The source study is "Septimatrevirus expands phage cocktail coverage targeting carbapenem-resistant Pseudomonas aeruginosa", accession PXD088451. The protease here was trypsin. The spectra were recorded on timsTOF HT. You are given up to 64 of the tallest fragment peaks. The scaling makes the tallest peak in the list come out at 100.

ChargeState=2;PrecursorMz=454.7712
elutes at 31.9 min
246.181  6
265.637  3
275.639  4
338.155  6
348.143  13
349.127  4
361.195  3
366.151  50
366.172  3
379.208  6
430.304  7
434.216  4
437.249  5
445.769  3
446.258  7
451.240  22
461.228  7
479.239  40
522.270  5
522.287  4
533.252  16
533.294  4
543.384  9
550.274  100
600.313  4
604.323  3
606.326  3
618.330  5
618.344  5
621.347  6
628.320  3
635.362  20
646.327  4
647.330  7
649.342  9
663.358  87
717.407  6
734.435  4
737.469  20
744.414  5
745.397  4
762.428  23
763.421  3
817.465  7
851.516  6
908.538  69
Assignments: y2 at 246.181; b5^2 at 275.639; a3 at 338.155; b3-H2O at 348.143; b3-NH3 at 349.127; b3 at 366.151; int H[+57.0215]IA at 379.208; y4 at 430.304; p-H2O^2 at 445.769; p-NH3^2 at 446.258; a4 at 451.240; b4-H2O at 461.228; b4 at 479.239; b5-NH3 at 533.252; y5 at 543.384; b5 at 550.274; a6 at 635.362; b6-NH3 at 646.327; b6 at 663.358; a7 at 734.435; y6 at 737.469; b7-H2O at 744.414; b7-NH3 at 745.397; b7 at 762.428; y7 at 851.516; p at 908.538
Ranking:
1. GNH[+57.0215]IALVK | good, 90%
Modifications: carbamidomethylation on H3 | Explained intensity: 85% | Measured neutral mass: 907.528 Da